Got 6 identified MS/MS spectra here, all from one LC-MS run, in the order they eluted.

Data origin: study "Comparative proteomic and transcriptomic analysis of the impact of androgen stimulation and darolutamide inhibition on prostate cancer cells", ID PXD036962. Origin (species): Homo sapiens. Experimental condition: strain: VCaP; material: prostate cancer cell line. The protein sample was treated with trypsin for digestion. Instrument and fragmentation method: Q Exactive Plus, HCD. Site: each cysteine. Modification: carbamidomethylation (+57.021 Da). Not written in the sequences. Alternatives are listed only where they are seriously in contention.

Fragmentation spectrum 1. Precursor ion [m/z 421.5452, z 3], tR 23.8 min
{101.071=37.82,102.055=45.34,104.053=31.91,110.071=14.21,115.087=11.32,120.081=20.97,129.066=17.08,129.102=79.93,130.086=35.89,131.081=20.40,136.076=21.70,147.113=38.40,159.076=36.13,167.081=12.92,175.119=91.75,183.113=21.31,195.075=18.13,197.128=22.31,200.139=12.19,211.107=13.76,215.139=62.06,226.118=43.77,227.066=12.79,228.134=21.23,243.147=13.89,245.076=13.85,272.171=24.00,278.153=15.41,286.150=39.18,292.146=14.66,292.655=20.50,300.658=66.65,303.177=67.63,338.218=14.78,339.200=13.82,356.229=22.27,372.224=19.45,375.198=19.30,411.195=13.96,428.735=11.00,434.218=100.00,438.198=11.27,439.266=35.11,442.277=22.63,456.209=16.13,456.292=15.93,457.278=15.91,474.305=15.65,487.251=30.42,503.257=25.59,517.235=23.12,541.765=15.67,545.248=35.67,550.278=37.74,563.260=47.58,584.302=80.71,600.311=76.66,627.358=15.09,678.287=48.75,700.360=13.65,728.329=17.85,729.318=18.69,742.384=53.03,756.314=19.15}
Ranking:
  KNLTQDEMQR (0.99)
PTMs: none
Chemical formula: C50H87N17O19S
Precursor error: +4.2 ppm
Source protein: Eukaryotic translation initiation factor 3 subunit A (EIF3A, Q14152)
Neutral mass: 1261.614 Da
Peak identities: 175.119: y1 | 303.177: y2 | 434.218: y3 | 563.260: y4 | 678.287: y5 | 243.147: b2 | 356.229: b3 | 457.278: b4 | 700.360: b6 | 286.150: y2-NH3 | 545.248: y4-H2O | 226.118: b2-NH3 | 338.218: b3-H2O | 339.200: b3-NH3 | 439.266: b4-H2O | 101.071: imm Q | 102.055: imm E | 104.053: imm M

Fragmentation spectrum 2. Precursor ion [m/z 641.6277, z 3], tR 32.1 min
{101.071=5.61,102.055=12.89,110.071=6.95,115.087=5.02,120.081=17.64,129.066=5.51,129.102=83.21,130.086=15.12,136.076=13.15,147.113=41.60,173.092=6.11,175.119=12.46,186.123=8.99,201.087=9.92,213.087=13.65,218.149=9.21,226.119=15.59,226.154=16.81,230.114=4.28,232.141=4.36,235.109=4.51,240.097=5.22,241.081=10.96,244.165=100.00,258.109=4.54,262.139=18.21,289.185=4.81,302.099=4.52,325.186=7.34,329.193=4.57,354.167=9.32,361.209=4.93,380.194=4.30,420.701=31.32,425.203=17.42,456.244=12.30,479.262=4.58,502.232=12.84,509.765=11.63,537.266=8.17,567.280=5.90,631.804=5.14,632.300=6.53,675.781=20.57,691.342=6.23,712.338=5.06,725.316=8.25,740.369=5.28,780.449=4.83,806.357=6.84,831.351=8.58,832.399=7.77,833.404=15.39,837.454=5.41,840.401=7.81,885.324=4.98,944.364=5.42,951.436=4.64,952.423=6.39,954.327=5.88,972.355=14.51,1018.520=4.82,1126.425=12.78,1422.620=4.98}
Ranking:
  QEEEDRDSPGPQVPDPK (0.90)
PTMs: none
Chemical formula: C79H123N23O33
Precursor error: -2.1 ppm
Source protein: Pleckstrin homology-like domain family B member 3 (PHLDB3, Q6NSJ2)
Neutral mass: 1921.861 Da
Peak identities: 147.113: y1 | 244.165: y2 | 456.244: y4 | 837.454: y8 | 833.404: y15²⁺ | 258.109: b2 | 129.102: y1-H2O | 130.086: y1-NH3 | 226.154: y2-H2O | 240.097: b2-H2O | 241.081: b2-NH3 | 885.324: b7-NH3 | 972.355: b8-NH3 | 1126.425: b10-NH3 | 675.781: b12-H2O²⁺ | 725.316: b13-H2O²⁺ | 831.351: b15-H2O²⁺ | 101.071: a1 | 230.114: a2 | 325.186: internal PQV | 380.194: internal PGPQ | 479.262: internal PGPQV | 537.266: internal PQVPD | 102.055: imm E

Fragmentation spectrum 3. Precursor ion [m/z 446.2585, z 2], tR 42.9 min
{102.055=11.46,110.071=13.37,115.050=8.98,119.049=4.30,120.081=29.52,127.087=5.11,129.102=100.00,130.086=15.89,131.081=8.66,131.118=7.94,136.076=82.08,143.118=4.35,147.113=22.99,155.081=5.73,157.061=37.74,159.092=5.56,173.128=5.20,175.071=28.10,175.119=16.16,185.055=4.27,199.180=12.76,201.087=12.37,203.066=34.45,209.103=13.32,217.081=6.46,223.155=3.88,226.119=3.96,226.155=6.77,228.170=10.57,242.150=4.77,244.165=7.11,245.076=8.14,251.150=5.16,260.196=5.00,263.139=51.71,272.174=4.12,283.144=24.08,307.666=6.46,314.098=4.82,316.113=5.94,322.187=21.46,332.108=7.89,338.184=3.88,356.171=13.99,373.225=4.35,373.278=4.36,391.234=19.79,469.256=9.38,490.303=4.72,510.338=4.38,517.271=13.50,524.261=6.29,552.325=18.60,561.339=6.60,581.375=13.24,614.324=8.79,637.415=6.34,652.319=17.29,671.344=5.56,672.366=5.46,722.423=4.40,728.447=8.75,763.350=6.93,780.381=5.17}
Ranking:
  YFAHIIK (0.99)
PTMs: none
Chemical formula: C45H66N10O9
Precursor error: +1.1 ppm
Source protein: AMP deaminase 2 (AMPD2, Q01433)
Neutral mass: 890.502 Da
Peak identities: 147.113: y1 | 260.196: y2 | 373.278: y3 | 510.338: y4 | 581.375: y5 | 728.447: y6 | 129.102: y1-H2O | 130.086: y1-NH3 | 283.144: a2 | 322.187: internal AHI | 356.171: internal FAH | 469.256: internal FAHI | 110.071: imm H | 120.081: imm F | 136.076: imm Y

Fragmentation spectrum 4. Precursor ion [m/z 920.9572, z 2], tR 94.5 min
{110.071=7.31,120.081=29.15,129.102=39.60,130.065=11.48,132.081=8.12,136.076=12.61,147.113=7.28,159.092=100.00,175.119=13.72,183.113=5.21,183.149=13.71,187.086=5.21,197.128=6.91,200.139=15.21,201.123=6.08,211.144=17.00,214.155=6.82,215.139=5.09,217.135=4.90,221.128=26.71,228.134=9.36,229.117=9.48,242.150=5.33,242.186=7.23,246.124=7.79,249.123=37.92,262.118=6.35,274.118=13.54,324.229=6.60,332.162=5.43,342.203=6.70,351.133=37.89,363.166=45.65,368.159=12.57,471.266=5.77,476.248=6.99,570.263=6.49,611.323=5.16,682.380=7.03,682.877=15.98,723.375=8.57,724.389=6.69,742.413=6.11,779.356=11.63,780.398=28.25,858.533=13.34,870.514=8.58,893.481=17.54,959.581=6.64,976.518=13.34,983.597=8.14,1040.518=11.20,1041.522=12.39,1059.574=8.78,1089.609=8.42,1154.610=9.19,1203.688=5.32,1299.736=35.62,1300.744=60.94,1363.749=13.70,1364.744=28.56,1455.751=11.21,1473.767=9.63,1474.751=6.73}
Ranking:
  KLPSPFSLLNSDSSWY (0.90)
PTMs: none
Chemical formula: C86H125N19O26
Precursor error: -2.4 ppm
Source protein: Rhophilin-2 (RHPN2, Q8IUC4)
Neutral mass: 1839.900 Da
Peak identities: 368.159: y2 | 242.186: b2 | 870.514: b8 | 983.597: b9 | 1473.767: b14 | 1455.751: b14-H2O | 332.162: internal SPF | 120.081: imm F | 136.076: imm Y | 159.092: imm W
Further peaks fit a co-eluting peptide: TFNLPLLM[Oxidation]LGGGGYTIR [z=2] - 175.119: y1 | 249.123: b2 | 363.166: b3 | 780.398: y8 | 1040.518: y10 | 1363.749: y13

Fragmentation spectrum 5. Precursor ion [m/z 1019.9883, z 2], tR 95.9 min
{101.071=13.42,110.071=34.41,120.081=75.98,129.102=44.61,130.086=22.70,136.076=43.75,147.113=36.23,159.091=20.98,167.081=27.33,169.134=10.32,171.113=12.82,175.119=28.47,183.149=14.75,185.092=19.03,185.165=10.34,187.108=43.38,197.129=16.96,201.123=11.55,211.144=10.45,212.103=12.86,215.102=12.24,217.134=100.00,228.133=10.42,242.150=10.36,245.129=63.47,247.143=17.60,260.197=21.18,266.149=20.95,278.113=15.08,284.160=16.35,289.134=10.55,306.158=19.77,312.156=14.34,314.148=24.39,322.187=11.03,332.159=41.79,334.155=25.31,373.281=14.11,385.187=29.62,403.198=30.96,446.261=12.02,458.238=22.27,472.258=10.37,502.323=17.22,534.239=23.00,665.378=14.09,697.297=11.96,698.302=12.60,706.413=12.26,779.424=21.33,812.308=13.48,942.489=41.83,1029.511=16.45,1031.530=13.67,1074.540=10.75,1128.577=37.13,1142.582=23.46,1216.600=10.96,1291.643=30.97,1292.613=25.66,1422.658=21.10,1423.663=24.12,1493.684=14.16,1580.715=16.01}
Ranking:
  DVPFSAMYWYNYEILK (0.99)
PTMs: none
Chemical formula: C99H135N19O26S
Precursor error: +3.6 ppm
Source protein: Mitochondrial glutathione transporter SLC25A40 (SLC25A40, Q8TBP6)
Neutral mass: 2037.962 Da
Peak identities: 147.113: y1 | 260.197: y2 | 373.281: y3 | 502.323: y4 | 665.378: y5 | 779.424: y6 | 942.489: y7 | 1128.577: y8 | 1291.643: y9 | 1422.658: y10 | 1493.684: y11 | 1580.715: y12 | 215.102: b2 | 312.156: b3 | 129.102: y1-H2O | 130.086: y1-NH3 | 187.108: a2 | 284.160: a3 | 314.148: internal PFS-H2O | 332.159: internal PFS | 403.198: internal PFSA | 534.239: internal PFSAM | 697.297: internal PFSAMY | 120.081: imm F | 136.076: imm Y | 159.091: imm W | 1423.663: y10 13C

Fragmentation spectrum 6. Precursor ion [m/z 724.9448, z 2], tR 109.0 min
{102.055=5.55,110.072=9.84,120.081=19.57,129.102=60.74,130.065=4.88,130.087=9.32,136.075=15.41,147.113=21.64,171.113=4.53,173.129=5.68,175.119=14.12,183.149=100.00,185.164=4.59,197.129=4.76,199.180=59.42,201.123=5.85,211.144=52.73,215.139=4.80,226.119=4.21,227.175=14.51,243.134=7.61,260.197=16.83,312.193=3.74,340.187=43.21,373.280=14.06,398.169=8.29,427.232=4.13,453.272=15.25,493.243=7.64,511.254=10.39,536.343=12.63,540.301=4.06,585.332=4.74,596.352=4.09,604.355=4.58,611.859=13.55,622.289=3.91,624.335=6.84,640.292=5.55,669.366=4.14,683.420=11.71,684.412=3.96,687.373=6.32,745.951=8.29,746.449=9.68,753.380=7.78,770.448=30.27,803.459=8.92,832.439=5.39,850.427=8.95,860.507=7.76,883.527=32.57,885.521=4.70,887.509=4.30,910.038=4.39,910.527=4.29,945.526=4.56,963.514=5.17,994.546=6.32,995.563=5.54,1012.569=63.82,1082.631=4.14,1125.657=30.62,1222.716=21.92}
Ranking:
  LLPLELSFYLLK (0.99)
PTMs: none
Chemical formula: C73H117N13O17
Precursor error: +4.1 ppm
Source protein: F-box/WD repeat-containing protein 2 (FBXW2, Q9UKT8)
Neutral mass: 1447.875 Da
Peak identities: 147.113: y1 | 260.197: y2 | 373.280: y3 | 536.343: y4 | 683.420: y5 | 770.448: y6 | 883.527: y7 | 1012.569: y8 | 1125.657: y9 | 1222.716: y10 | 611.859: y10²⁺ | 227.175: b2 | 129.102: y1-H2O | 130.087: y1-NH3 | 199.180: a2 | 173.129: internal LS-CO | 183.149: internal LP-CO | 201.123: internal LS | 211.144: internal LP | 215.139: internal LE-CO | 243.134: internal LE | 340.187: internal PLE | 398.169: internal SFY | 453.272: internal LPLE | 511.254: internal LSFY | 540.301: internal PLELS | 687.373: internal PLELSF | 102.055: imm E | 120.081: imm F | 136.075: imm Y